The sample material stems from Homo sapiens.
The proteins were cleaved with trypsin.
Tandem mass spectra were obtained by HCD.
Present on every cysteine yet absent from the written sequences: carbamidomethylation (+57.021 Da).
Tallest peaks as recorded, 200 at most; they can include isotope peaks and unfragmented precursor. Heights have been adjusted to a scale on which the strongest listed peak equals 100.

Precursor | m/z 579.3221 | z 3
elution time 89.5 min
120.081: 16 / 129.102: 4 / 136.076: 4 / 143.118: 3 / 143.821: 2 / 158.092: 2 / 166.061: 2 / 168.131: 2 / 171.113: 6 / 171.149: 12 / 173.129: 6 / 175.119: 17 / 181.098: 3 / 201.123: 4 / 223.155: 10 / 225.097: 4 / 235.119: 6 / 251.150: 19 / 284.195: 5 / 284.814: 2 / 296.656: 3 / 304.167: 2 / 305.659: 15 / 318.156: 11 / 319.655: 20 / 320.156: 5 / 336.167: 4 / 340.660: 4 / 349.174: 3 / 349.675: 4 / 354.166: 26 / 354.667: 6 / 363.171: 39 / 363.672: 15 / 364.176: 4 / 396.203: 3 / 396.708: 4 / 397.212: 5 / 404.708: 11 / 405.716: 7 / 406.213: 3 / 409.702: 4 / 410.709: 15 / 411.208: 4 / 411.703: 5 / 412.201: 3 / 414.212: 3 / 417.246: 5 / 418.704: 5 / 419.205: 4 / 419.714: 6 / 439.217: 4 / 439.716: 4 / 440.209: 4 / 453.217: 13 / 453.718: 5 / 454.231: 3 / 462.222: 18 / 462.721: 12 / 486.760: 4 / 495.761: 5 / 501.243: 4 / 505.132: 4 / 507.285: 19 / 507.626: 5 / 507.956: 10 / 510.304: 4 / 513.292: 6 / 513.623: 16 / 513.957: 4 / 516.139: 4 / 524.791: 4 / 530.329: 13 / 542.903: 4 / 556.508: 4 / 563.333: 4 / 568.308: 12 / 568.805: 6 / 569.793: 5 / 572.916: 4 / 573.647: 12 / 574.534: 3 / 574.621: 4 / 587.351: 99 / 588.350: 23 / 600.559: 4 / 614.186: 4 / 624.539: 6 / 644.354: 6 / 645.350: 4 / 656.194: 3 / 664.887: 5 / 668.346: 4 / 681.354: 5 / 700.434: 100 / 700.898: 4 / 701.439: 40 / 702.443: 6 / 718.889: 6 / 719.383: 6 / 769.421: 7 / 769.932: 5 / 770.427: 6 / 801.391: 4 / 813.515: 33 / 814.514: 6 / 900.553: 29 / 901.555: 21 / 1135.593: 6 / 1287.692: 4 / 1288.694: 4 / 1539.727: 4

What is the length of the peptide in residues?
It contains 15 residues.

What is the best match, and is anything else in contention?
TPHLYSHSILGLLER
Probability correct: 99%
Other candidates: none in contention

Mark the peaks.
- y6, 700.434
- y5, 587.351
- y6 isotope, 701.439
- y7, 813.515
- y8, 900.553
- y5 isotope, 588.350
- y8 isotope, 901.555
- int HL, 251.150
- b8++, 462.222
- y1, 175.119
- b8-H2O++, 453.217
- y4, 530.329
- precursor-NH3+++, 573.647
- b8++ isotope, 462.721
- b3-H2O, 318.156
- int HL-CO, 223.155
- y13++, 769.421
- y6 2nd isotope, 702.443
- a2, 171.113
- y7 isotope, 814.514
- int SI-CO, 173.129
- int PH, 235.119
- y11++, 644.354
- y3, 417.246
- int ILG, 284.195
- b8-H2O++ isotope, 453.718
- b7++, 418.704
- y9-H2O++, 510.304
- b7-H2O++, 409.702
- int HLYS, 501.243
- y11, 1287.692
- immonium Y, 136.076
- int SH, 225.097
- y11 isotope, 1288.694
- y12++, 700.898
- int SI, 201.123
- b7++ isotope, 419.205
- b3, 336.167
- int HLY, 414.212
- b2-H2O, 181.098
- y1-NH3, 158.092

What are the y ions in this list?
y1, y3, y4, y5, y6, y7, y8, y11, y12 and y13.